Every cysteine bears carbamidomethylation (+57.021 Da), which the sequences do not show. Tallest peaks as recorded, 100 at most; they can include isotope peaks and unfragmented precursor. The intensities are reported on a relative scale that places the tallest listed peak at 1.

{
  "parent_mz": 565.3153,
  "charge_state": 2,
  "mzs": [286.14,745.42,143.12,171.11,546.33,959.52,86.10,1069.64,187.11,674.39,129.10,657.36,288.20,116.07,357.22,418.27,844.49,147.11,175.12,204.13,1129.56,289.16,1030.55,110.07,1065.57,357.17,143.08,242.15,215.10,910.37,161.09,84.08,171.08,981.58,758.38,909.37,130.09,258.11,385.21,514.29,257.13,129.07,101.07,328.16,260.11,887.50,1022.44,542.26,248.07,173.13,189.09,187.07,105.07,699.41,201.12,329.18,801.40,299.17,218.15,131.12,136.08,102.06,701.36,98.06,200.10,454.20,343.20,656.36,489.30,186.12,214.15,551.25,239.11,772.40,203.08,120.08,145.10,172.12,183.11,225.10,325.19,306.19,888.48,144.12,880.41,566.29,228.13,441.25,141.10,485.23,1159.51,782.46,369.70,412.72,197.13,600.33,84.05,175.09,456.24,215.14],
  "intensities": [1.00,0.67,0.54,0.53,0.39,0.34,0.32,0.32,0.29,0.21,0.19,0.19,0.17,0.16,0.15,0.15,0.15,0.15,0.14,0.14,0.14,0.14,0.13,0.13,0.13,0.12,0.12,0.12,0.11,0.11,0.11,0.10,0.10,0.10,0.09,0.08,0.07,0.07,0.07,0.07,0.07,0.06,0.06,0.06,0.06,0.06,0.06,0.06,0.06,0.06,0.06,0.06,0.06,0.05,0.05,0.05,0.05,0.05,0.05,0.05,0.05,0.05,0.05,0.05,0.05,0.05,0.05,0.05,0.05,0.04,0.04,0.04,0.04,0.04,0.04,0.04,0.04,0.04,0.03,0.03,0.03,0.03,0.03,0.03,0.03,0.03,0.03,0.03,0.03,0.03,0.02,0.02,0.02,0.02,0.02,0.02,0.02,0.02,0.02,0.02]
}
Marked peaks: 147.11 = y1, 204.13 = y2, 418.27 = y4, 489.30 = y5, 546.33 = y6, 674.39 = y7, 745.42 = y8, 844.49 = y9, 959.52 = y10, 1030.55 = y11, 171.11 = b2, 286.14 = b3, 385.21 = b4, 456.24 = b5, 129.10 = y1-H2O, 130.09 = y1-NH3, 186.12 = y2-H2O, 187.11 = y2-NH3, 657.36 = y7-NH3, 329.18 = y7-NH3++, 143.12 = a2, 129.07 = int GA, 187.07 = int AD, 197.13 = int IT-H2O, 200.10 = int AQ, 215.10 = int DV, 215.14 = int IT, 242.15 = int GAI, 257.13 = int AQG, 299.17 = int VAQ, 328.16 = int AQGA, 343.20 = int GAIT, 84.05 = immonium Q-NH3, 84.08 = immonium K-NH3, 86.10 = immonium L/I, 101.07 = immonium Q, 144.12 = a2 M+1, 172.12 = b2 M+1
Candidates, best first:
#1 VADVAQGAITGK: firm, 99%
Mods: none; Formula: C48H84N14O17; Monoisotopic mass: 1128.6139 Da; Mass error: +1.9 ppm; Cleavages seen: 10 of 11; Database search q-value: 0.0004; Order taken from the database: I9-T10

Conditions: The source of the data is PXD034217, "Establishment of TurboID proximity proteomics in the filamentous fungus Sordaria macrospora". The sample was prepared from Sordaria macrospora. Mycelium ground in liquid nitrogen, lysed, SDS-denatured; biotinylated proteins enriched on Strep-Tactin Sepharose, short SDS-PAGE, in-gel trypsin digest, C18 StageTips; nanoLC C18 50 cm, Q Exactive HF, HCD, label-free quantification (MaxQuant). Experimental condition: material: mycelium; medium: Sordaria Westergaard's medium with 50 nM biotin and 40 mg/L arginine; time: 4 days growth; treatment: biotin boost 10 µM, 30 min; extract: biotin affinity purification (Strep-Tactin). The enzyme used for digestion was trypsin. These spectra were measured on Q Exactive HF. Multiply charged fragments may be listed at their singly charged m/z, since the data were charge-deconvoluted.